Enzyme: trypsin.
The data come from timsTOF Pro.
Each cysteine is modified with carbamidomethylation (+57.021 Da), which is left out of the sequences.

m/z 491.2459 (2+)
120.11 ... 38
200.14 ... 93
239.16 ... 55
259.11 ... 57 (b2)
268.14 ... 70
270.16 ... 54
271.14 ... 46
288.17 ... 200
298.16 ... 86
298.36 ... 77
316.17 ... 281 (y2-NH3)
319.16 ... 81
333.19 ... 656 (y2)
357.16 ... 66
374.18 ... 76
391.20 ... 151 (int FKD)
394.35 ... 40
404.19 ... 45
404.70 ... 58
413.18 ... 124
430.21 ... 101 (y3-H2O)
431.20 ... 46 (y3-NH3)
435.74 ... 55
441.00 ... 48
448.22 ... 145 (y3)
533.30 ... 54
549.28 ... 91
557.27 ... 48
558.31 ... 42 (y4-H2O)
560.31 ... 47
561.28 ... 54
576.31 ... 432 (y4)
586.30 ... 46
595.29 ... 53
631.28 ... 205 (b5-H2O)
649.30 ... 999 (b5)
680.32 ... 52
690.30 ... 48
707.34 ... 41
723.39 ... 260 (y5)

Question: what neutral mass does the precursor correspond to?
From (m/z − 1.00728) × 2 we get 980.477 Da.

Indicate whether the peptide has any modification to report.
Affirmative: cyclisation to pyroglutamate on the N-terminus.

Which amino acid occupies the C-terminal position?
K (lysine).

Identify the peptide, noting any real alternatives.
(pyro)-QFFKDWK
ID confidence: high, 95%
Other possibilities: none close

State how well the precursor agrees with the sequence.
The m/z should be 491.2451 in theory, so the error is +1.7 ppm.